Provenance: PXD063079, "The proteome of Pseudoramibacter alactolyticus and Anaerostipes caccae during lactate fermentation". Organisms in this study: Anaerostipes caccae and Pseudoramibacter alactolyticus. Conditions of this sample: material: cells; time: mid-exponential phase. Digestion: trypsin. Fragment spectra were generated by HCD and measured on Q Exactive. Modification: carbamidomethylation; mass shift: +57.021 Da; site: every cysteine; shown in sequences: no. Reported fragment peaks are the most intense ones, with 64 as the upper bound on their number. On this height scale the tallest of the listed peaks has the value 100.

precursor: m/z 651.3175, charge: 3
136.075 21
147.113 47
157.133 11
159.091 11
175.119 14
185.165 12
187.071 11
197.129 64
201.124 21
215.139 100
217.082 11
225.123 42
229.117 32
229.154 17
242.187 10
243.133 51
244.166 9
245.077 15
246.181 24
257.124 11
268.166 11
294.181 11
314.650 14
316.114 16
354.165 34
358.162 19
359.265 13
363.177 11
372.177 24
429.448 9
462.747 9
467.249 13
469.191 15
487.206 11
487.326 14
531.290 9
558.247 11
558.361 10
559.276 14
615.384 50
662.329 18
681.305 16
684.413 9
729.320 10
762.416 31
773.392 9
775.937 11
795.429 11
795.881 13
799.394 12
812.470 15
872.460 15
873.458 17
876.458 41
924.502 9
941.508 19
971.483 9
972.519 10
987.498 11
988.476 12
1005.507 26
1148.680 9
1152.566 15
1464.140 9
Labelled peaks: 147.113 = y_1, 187.071 = internal-DA, 215.139 = a_2, 217.082 = internal-ED-CO, 225.123 = b_2-H2O, 229.154 = y_2-NH3, 243.133 = b_2, 244.166 = y_4²⁺, 245.077 = internal-ED, 246.181 = y_2, 257.124 = internal-GAQ, 316.114 = internal-EDA, 354.165 = b_3-H2O, 358.162 = internal-LED, 359.265 = y_3, 372.177 = b_3, 467.249 = b_4-H2O, 487.206 = internal-ELED, 487.326 = y_4, 558.361 = y_5, 615.384 = y_6, 729.320 = b_6, 762.416 = y_7, 876.458 = y_8, 941.508 = y_9-CH4SO, 987.498 = y_9-H2O, 988.476 = y_9-NH3, 1005.507 = y_9, 1152.566 = y_10
Match: EIELEDAFENM(ox)GAQIVK (prob. 0.50) / EIELEDAFENM(ox)GAQLVK (prob. 0.50)